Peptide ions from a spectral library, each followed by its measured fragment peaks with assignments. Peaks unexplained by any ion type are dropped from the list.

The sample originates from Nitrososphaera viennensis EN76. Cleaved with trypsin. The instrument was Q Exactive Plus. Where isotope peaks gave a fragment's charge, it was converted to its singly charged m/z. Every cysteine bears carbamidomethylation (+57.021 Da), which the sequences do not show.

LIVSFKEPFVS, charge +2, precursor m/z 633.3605
199.180: 1.00 "a2"
227.175: 0.55 "b2"
835.434: 0.14 "y7-H2O"
449.240: 0.11 "y4"
120.081: 0.10 "imm(F)"
205.118: 0.09 "y2"
1061.606: 0.09 "b9"
1039.545: 0.09 "y9"
817.484: 0.08 "b7"
245.128: 0.08 "int. PF"
106.050: 0.07 "y1"
940.476: 0.06 "y8"
492.246: 0.06 "int. SFKE"
276.171: 0.05 "int. FK"
462.271: 0.05 "int. VSFK"
187.108: 0.04 "y2-H2O"
688.364: 0.04 "y6-H2O"
706.375: 0.04 "y6"
344.197: 0.04 "int. PFV"
326.243: 0.04 "b3"
363.203: 0.03 "int. SFK"
502.264: 0.03 "int. FKEP"
102.056: 0.03 "imm(E)"
217.134: 0.02 "int. PF-CO"
853.447: 0.02 "y7"
914.530: 0.02 "b8"
Assignment confidence: 99%

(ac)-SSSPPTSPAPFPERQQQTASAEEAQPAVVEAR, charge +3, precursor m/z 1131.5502
741.425: 1.00 "y7"
2539.261: 0.37 "y23"
940.522: 0.30 "y9"
1356.674: 0.30 "y13"
869.483: 0.25 "y8"
1198.612: 0.25 "y11"
2295.139: 0.23 "y21"
246.156: 0.19 "y2"
2794.380: 0.19 "y26"
1069.564: 0.19 "y10"
474.268: 0.18 "y4"
1496.737: 0.16 "y28++"
383.195: 0.15 "int. SPPT"
668.288: 0.15 "b7-H2O"
296.161: 0.14 "int. PPT"
551.283: 0.13 "int. PPTSPA"
286.103: 0.12 "b3-H2O"
1269.660: 0.08 "y12"
1427.710: 0.08 "y14"
278.149: 0.08 "int. PPT-H2O"
1528.755: 0.07 "y15"
268.166: 0.07 "int. PAV"
375.199: 0.06 "y3"
2036.972: 0.05 "b19"
1864.877: 0.04 "b17"
1965.943: 0.04 "b18"
2689.336: 0.04 "y25-H2O"
1736.835: 0.04 "b16"
Assignment confidence: 99%